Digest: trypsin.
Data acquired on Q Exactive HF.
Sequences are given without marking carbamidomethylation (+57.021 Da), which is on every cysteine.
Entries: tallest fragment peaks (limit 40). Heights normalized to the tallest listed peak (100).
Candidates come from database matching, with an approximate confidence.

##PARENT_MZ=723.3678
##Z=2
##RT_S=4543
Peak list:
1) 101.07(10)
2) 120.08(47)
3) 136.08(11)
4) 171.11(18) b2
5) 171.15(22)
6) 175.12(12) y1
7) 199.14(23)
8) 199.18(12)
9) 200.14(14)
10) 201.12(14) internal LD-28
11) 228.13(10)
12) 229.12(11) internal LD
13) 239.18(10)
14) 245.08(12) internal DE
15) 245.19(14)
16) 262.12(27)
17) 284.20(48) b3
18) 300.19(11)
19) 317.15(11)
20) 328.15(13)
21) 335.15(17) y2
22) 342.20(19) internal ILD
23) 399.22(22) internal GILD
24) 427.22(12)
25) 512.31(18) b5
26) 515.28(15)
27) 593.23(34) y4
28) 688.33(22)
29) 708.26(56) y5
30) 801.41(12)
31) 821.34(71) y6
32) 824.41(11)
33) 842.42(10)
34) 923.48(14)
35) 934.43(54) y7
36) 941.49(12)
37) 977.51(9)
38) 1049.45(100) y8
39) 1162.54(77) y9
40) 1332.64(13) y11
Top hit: LGILDLLDEECR
Match confidence: near certain, 99%
Lower-ranked matches: none
PTMs: only the fixed ones
Chemical formula: C61H104N16O22S
Error: -1.5 ppm
Explained intensity: 63%
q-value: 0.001
Precursor neutral mass: 1444.721 Da